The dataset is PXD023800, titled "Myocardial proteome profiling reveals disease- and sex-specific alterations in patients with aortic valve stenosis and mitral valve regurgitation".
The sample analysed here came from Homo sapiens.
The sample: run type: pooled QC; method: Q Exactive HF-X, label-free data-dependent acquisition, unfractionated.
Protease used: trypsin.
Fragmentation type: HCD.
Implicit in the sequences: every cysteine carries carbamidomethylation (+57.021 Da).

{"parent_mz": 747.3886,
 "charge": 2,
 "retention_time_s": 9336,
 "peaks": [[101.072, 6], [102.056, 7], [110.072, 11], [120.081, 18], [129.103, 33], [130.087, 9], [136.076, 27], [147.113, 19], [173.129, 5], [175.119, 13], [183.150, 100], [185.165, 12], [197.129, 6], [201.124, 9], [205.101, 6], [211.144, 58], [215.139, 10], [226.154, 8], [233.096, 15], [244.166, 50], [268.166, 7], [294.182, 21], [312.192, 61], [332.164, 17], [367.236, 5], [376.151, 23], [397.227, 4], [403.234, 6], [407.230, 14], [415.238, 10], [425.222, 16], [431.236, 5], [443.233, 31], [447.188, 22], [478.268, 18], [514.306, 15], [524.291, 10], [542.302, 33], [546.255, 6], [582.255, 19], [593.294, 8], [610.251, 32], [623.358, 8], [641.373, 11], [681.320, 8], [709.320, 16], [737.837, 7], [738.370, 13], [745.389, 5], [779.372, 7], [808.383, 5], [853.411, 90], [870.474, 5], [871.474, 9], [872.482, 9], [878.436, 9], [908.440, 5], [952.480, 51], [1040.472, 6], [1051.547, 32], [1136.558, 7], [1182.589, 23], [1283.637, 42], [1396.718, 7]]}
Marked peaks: 147.113: y1 +K | 244.166: y2 +P | 407.230: y3 +Y | 478.268: y4 +A | 593.294: y5 +D | 853.411: y7 +PY | 952.480: y8 +V | 1051.547: y9 +V | 1182.589: y10 +M | 1283.637: y11 +T | 1396.718: y12 +L | 211.144: b2 +PL | 312.192: b3 +T | 443.233: b4 +M | 542.302: b5 +V | 641.373: b6 +V | 129.103: y1-18 | 130.087: y1-17 | 226.154: y2-18 | 294.182: b3-18 | 425.222: b4-18 | 524.291: b5-18 | 623.358: b6-18 | 183.150: a2 | 415.238: a4 | 514.306: a5 | 197.129: internal VP | 205.101: internal TM-28 | 215.139: internal LT | 233.096: internal TM | 332.164: internal TMV | 376.151: internal PYD | 431.236: internal TMVV | 447.188: internal PYDA | 610.251: internal PYDAY | 136.076: imm. Y
Plausible peptides:
1. PLTMVVPYDAYPK, probability 99%
Molecular formula: C71H108N14O19S
Monoisotopic mass: 1492.7636 Da
Precursor error: -0.6 ppm
Bond coverage: 11 of 12
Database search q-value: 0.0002
Protein: Titin (TTN, Q8WZ42)
Taxon: Homo sapiens
Measured neutral mass: 1492.763 Da
Order taken from the database: P7-Y8